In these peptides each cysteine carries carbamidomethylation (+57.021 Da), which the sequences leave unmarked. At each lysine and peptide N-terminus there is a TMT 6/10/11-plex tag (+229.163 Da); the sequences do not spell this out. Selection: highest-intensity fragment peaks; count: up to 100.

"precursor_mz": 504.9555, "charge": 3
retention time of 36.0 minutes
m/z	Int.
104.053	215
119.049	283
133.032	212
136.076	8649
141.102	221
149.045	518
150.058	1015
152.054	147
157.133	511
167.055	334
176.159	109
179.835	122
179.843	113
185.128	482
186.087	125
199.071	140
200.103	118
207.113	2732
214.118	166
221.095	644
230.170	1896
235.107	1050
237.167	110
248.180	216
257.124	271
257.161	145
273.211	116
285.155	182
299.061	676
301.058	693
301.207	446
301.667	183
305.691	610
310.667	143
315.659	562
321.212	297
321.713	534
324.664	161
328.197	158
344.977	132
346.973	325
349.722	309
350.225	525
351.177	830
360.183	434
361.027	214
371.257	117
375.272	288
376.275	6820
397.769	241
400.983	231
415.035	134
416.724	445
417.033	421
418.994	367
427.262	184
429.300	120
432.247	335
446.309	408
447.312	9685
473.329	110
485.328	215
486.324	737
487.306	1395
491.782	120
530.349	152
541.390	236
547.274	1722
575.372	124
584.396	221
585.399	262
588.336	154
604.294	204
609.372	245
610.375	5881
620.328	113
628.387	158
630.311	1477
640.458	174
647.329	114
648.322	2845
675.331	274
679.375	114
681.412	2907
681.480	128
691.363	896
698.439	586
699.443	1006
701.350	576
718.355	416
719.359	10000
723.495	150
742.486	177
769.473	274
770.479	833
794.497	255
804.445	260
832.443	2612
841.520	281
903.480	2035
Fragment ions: 376.275 y(1), 447.312 y(2), 610.375 y(3), 305.691 y(3)++, 681.412 y(4), 794.497 y(5), 301.207 b(1), 432.247 b(2), 547.274 b(3), 648.322 b(4), 719.359 b(5), 832.443 b(6), 903.480 b(7), 429.300 y(2)-H2O, 630.311 b(4)-H2O, 701.350 b(5)-H2O, 273.211 a(1), 620.328 a(4), 691.363 a(5), 804.445 a(6), 157.133 internal AL-CO, 185.128 internal AL, 207.113 internal AY-CO, 235.107 internal AY, 104.053 imm M, 136.076 imm Y, 230.170 cleaved tag
Proposed peptide: AMDTALAYAK - 99%
Formula: C62[13C]8H115N13[15N]2O19S; Calculated monoisotopic mass: 1511.8423 Da; Precursor error: +1.5 ppm; Cleavages seen: 9 of 9; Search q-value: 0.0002; Taxon: Oceanidesulfovibrio marinus; Measured neutral mass: 1511.845 Da

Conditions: Origin (species): Oceanidesulfovibrio marinus. Digest: trypsin. The instrument was Q Exactive Plus, and the fragmentation method was HCD.